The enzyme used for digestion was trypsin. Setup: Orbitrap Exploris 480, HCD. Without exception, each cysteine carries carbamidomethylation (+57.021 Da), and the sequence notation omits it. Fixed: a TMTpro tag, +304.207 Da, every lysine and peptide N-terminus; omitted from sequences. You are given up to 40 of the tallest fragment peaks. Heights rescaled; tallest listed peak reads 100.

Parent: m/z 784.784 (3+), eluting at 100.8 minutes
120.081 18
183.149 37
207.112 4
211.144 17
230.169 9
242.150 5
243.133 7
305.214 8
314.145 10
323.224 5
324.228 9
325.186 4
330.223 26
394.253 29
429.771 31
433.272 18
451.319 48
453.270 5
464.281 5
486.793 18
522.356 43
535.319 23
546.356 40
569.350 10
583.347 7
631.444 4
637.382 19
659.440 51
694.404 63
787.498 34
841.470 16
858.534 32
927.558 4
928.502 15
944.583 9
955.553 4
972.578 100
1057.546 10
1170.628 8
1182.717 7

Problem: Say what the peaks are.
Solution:
| m/z | ion |
|---|---|
| 451.32 | y_1 +K |
| 522.36 | y_2 +A |
| 637.38 | y_3 +N(deam) |
| 694.40 | y_4 +G |
| 841.47 | y_5 +F |
| 928.50 | y_6 +S |
| 1057.55 | y_7 +E |
| 1170.63 | y_8 +L |
| 433.27 | b_1 +Q |
| 546.36 | b_2 +L |
| 659.44 | b_3 +L |
| 787.50 | b_4 +Q |
| 858.53 | b_5 +A |
| 972.58 | b_6 +N |
| 1182.72 | b_8 +PI |
| 955.55 | b_6-NH3 |
| 631.44 | a_3 |
| 944.58 | a_6 |
| 183.15 | int(PI-CO) |
| 211.14 | int(PI) |
| 242.15 | int(LQ) |
| 243.13 | int(LE) |
| 314.15 | int(QAN) |
| 324.23 | int(PIL) |
| 325.19 | int(NPI) |
| 453.27 | int(PILE) |
| 120.08 | imm(F) |
| 305.21 | cleaved tag |

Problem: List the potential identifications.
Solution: QLLQANPILESFGN(deam)AK, 0.99

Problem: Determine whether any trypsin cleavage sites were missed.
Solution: No missed cleavages.

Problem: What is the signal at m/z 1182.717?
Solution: m/z 1182.717, ion b_8, the first 8 residues (QLLQANPI), charge 1+.

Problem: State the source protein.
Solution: Myosin-10 (MYH10, P35580), residues 217 to 232.

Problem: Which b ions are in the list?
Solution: b1, b2, b3, b4, b5, b6 and b8.